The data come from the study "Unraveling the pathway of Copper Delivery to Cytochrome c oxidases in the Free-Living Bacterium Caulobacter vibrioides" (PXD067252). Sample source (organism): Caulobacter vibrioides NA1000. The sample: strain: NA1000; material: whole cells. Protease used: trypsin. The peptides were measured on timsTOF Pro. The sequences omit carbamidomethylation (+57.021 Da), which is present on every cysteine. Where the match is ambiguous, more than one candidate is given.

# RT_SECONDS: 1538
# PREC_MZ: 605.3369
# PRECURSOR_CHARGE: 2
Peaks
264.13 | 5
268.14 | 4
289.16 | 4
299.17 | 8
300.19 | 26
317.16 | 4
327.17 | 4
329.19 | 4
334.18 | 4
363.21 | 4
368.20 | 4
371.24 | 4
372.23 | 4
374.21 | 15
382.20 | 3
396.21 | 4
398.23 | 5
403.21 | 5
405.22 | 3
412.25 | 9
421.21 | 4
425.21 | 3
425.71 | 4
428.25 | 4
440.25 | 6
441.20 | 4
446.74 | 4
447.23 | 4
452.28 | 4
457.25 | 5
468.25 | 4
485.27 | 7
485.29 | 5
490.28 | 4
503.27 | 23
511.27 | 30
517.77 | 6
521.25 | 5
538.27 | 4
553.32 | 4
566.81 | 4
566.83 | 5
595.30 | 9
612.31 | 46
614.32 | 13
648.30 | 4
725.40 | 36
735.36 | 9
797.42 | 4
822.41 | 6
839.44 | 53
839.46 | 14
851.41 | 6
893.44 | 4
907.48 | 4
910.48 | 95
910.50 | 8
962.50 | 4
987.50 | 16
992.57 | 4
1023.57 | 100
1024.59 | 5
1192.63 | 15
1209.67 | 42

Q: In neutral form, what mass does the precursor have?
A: M = (m/z − 1.00728) × 2 = 1208.659 Da.

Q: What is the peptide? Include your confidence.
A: SVIANLTHAQR - 99%

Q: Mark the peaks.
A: y9 = 1023.57 | y8 = 910.48 | y7 = 839.44 | y5 = 612.31 | y6 = 725.40 | y4 = 511.27 | b3 = 300.19 | y9-H2O++ = 503.27 | y3 = 374.21 | y5-NH3 = 595.30 | int IANL = 412.25 | int IAN = 299.17 | b5 = 485.27 | y7-NH3 = 822.41 | int VIAN = 398.23 | y8-NH3 = 893.44 | b9 = 907.48 | y8-H2O++ = 446.74 | y8-NH3++ = 447.23 | y10-NH3++ = 553.32 | y6++ = 363.21 | b5-NH3 = 468.25